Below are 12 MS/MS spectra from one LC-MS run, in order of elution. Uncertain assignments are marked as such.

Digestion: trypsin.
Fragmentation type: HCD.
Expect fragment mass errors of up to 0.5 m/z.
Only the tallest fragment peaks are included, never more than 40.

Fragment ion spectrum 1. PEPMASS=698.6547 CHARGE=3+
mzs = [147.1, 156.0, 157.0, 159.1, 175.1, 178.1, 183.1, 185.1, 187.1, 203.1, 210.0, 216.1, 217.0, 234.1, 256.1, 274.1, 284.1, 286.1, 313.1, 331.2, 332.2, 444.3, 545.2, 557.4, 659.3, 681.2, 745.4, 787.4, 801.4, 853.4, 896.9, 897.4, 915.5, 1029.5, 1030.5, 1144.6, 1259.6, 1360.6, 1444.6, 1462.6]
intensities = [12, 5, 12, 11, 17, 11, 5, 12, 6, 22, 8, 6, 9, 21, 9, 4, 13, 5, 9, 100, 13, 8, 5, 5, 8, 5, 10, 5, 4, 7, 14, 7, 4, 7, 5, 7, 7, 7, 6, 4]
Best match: N(+0.98)SVSSEETDDNKQNTLPSK
Conf.: high
Formula: C83H136N24O39
Ions assigned:
  147.1 y1
  234.1 y2
  331.2 y3
  444.3 y4
  545.2 y5
  659.3 y6
  787.4 y7
  915.5 y8
  1029.5 y9
  1144.6 y10
  1259.6 y11
  1360.6 y12
  745.4 y13^2+
  853.4 y15^2+
  896.9 y16^2+
  203.1 b2
  216.1 y2-H2O
  217.0 y2-NH3
  313.1 y3-H2O
  185.1 b2-H2O
  284.1 b3-H2O
  175.1 a2
  274.1 a3
  1030.5 y9 13C

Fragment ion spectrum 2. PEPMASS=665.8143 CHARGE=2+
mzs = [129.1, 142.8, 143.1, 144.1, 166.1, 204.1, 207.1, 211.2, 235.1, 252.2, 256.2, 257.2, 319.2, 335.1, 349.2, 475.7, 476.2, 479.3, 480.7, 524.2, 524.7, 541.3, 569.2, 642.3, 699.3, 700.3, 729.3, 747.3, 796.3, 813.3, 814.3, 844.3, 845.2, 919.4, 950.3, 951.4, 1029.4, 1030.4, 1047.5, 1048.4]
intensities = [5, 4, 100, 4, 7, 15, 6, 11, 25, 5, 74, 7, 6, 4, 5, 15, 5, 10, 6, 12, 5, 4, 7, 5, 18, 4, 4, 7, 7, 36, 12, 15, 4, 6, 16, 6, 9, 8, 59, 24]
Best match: (+57.02)-LIPHNGYC(+57.02)DGK
Conf.: medium
Ions assigned:
  204.1 y2
  319.2 y3
  479.3 y4
  642.3 y5
  699.3 y6
  813.3 y7
  950.3 y8
  475.7 y8^2+
  1047.5 y9
  524.2 y9^2+
  129.1 y1-H2O
  796.3 y7-NH3
  1029.4 y9-H2O
  143.1 a1
  256.2 a2
  700.3 y6 13C
  814.3 y7 13C
  951.4 y8 13C
  1048.4 y9 13C

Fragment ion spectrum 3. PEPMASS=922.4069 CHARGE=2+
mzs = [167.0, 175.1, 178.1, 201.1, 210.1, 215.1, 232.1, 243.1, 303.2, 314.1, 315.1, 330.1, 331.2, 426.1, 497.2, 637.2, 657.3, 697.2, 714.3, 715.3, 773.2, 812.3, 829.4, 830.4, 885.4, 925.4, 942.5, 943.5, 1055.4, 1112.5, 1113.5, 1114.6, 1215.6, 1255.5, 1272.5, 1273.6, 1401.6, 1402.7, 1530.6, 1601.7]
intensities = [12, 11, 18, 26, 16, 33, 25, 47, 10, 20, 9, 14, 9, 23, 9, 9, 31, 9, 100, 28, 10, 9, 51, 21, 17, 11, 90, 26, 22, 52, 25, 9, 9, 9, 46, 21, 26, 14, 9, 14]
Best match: GLEAEEC(+57.02)GILDGC(+57.02)AHGR
Conf.: fairly high
Formula: C73H118N24O28S2
Cleavage: one end was not made by the enzyme
Ions assigned:
  175.1 y1
  232.1 y2
  657.3 y6
  885.4 y8
  1055.4 y10
  1215.6 y11
  773.2 y14^2+
  215.1 y2-NH3

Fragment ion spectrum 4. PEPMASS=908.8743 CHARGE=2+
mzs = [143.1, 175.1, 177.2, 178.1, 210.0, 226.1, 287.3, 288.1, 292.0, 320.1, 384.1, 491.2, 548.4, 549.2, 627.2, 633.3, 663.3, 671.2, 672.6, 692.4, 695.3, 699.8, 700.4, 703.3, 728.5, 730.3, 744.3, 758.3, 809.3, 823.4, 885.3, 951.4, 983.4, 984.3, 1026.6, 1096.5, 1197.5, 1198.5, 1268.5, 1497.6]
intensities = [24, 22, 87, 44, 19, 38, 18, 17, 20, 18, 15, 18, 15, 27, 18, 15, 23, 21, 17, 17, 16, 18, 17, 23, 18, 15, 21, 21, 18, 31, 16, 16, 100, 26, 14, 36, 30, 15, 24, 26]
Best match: (+57.02)-FDGGDATIC(+57.02)C(+57.02)GSC(+57.02)ALR
Conf.: low
Runners-up: FD(+57.02)GGDATIC(+57.02)C(+57.02)GSC(+57.02)ALR, very low; FDGGD(+57.02)ATIC(+57.02)C(+57.02)GSC(+57.02)ALR, very low
The fragments leave the site open.
Ions assigned (best match):
  175.1 y1
  288.1 y2
  663.3 y6
  823.4 y7
  983.4 y8
  1096.5 y9
  1197.5 y10
  1268.5 y11
  692.4 y12^2+
  1497.6 y14
  320.1 b2
  549.2 b5
  703.3 b7-H2O
  177.2 a1
  292.0 a2
  984.3 y8 13C
  1198.5 y10 13C

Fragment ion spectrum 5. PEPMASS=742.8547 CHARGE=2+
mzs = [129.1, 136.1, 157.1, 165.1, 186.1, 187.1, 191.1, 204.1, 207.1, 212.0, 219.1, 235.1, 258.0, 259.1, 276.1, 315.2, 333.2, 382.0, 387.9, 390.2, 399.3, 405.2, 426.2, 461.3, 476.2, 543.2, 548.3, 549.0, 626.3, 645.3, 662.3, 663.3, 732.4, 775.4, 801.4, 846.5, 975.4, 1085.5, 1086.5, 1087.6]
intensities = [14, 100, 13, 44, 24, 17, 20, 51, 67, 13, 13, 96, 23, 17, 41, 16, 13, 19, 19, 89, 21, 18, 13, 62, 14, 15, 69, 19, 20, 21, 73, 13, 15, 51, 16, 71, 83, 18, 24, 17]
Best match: YAFQEALNSAGEK(+57.02)
Conf.: low
Runners-up: YAFQEALNSAGE(+57.02)K, very low
The fragments leave the site open.
Ions assigned (best match):
  204.1 y1
  333.2 y2
  390.2 y3
  461.3 y4
  548.3 y5
  662.3 y6
  775.4 y7
  846.5 y8
  975.4 y9
  626.3 y11^2+
  235.1 b2
  382.0 b3
  186.1 y1-H2O
  315.2 y2-H2O
  645.3 y6-NH3
  1085.5 y10-H2O
  1086.5 y10-NH3
  543.2 y10-H2O^2+
  207.1 a2
  663.3 y6 13C
  1087.6 y10-NH3 13C

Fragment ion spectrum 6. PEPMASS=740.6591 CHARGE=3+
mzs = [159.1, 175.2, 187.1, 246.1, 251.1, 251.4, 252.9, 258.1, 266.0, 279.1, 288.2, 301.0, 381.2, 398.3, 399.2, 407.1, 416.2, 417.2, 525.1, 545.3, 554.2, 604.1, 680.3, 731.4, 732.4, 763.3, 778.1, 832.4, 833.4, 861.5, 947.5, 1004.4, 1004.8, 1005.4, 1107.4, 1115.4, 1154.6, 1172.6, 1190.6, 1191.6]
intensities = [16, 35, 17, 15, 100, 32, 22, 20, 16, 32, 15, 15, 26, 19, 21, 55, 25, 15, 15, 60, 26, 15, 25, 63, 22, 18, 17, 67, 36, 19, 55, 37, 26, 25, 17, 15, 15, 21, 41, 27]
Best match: DYQYFGQQGEGDTWEQLR
Conf.: high
Formula: C98H134N26O34
Cleavage: one end was not made by the enzyme
Ions assigned:
  175.2 y1
  288.2 y2
  416.2 y3
  545.3 y4
  731.4 y5
  832.4 y6
  947.5 y7
  1004.4 y8
  1190.6 y10
  279.1 b2
  407.1 b3
  398.3 y3-H2O
  399.2 y3-NH3
  1172.6 y10-H2O
  251.1 a2
  159.1 Imm-W
  732.4 y5 13C
  833.4 y6 13C
  1191.6 y10 13C

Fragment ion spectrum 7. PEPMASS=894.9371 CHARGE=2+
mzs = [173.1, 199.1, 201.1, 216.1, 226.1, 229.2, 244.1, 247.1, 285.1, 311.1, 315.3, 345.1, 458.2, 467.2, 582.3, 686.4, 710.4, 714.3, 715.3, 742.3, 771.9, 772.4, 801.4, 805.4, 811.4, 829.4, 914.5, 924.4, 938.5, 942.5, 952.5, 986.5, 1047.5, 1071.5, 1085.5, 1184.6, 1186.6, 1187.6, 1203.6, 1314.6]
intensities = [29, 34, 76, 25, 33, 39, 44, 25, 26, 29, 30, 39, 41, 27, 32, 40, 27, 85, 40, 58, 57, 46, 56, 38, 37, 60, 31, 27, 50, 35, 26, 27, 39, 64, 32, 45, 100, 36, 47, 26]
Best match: LSQEFHSLEDKLDLD
Conf.: high
Formula: C78H121N19O29
Cleavage: one end was not made by the enzyme
Ions assigned:
  247.1 y2
  1047.5 y9
  1184.6 y10
  201.1 b2
  458.2 b4
  742.3 b6
  829.4 b7
  942.5 b8
  1071.5 b9
  1186.6 b10
  1314.6 b11
  771.9 b13^2+
  311.1 b3-H2O
  811.4 b7-H2O
  924.4 b8-H2O
  173.1 a2
  714.3 a6 or b12^2+
  1187.6 b10 13C

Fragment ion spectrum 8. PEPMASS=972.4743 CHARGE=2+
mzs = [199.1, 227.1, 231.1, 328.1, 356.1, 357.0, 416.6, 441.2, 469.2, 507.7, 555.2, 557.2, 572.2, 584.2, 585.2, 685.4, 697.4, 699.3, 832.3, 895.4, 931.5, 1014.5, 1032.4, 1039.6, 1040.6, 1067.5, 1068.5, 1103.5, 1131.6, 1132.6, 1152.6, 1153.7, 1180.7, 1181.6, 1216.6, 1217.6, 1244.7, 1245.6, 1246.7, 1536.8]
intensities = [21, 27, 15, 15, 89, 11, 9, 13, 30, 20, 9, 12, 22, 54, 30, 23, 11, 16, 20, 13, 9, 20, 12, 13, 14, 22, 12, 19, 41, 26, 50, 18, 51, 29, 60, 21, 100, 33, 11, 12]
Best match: RGNEDIM(+15.99)VTVIPEEIDP via the M+1 peak
Conf.: high
Formula: C82H135N21O31S
Ions assigned:
  231.1 y2
  699.3 y6
  328.1 b3
  572.2 b5
  685.4 b6
  832.3 b7
  931.5 b8
  1032.4 b9
  1131.6 b10
  1244.7 b11
  555.2 b5-NH3
  1014.5 b9-H2O
  1103.5 a10
  1216.6 a11
  1132.6 b10 13C
  1245.6 b11 13C

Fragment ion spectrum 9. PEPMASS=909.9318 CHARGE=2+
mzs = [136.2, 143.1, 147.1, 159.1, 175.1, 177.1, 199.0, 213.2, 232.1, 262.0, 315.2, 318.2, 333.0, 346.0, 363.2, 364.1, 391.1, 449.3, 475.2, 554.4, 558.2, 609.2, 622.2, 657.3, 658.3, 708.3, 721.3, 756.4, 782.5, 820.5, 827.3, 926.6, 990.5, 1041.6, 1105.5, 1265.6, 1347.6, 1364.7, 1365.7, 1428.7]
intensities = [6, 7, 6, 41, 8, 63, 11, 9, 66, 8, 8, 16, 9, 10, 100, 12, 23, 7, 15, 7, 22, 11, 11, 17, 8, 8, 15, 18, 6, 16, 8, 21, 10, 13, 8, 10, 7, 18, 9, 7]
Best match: (+57.02)-FWYC(+57.02)DGIVVM(+15.99)NTLK
Conf.: medium
Ions assigned:
  147.1 y1
  475.2 y4
  622.2 y5
  721.3 y6
  820.5 y7
  990.5 y9
  1105.5 y10
  1265.6 y11
  1428.7 y12
  391.1 b2
  554.4 b3
  177.1 a1
  363.2 a2
  136.2 Imm-Y
  159.1 Imm-W

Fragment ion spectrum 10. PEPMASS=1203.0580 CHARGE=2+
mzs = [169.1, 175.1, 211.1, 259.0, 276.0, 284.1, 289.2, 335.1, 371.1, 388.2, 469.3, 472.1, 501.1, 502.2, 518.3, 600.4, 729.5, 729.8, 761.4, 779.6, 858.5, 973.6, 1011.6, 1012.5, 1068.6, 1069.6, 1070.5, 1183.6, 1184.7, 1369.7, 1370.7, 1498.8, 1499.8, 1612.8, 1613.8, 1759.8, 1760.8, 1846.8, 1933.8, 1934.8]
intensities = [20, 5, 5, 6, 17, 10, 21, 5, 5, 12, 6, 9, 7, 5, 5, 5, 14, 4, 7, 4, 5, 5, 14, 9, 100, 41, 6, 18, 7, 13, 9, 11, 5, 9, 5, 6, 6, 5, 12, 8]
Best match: unknown

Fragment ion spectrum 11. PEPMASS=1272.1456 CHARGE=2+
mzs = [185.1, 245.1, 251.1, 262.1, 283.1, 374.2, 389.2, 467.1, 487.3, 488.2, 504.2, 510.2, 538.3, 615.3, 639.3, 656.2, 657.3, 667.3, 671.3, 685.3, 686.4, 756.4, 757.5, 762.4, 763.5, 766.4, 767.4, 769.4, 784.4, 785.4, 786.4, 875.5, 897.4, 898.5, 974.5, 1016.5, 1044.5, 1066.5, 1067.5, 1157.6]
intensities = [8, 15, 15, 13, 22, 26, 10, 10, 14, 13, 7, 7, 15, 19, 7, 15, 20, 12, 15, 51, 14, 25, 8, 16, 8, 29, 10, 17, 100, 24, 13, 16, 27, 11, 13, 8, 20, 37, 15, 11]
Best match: LHTDAFVPGQPFELQFLVLENE
Conf.: fairly high
Formula: C119H175N27O35
Cleavage: one end was not made by the enzyme
Ions assigned:
  262.1 y2
  504.2 y4
  251.1 b2
  467.1 b4
  538.3 b5
  685.3 b6
  784.4 b7
  1066.5 b10
  245.1 y2-NH3
  374.2 y3-NH3
  974.5 y8-NH3
  667.3 b6-H2O
  766.4 b7-H2O
  510.2 a5
  657.3 a6
  756.4 a7
  686.4 b6 13C
  767.4 b7-H2O 13C
  785.4 b7 13C
  1067.5 b10 13C

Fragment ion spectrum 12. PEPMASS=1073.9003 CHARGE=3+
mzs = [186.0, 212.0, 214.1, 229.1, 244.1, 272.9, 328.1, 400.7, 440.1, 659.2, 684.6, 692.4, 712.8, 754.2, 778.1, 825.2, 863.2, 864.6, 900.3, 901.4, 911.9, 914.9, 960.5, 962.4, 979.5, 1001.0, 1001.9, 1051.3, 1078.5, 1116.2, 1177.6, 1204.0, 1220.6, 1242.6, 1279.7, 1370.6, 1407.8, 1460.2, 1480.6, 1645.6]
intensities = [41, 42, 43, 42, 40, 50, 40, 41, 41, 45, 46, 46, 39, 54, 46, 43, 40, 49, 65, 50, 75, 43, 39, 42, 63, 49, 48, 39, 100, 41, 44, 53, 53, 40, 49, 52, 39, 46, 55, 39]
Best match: unassigned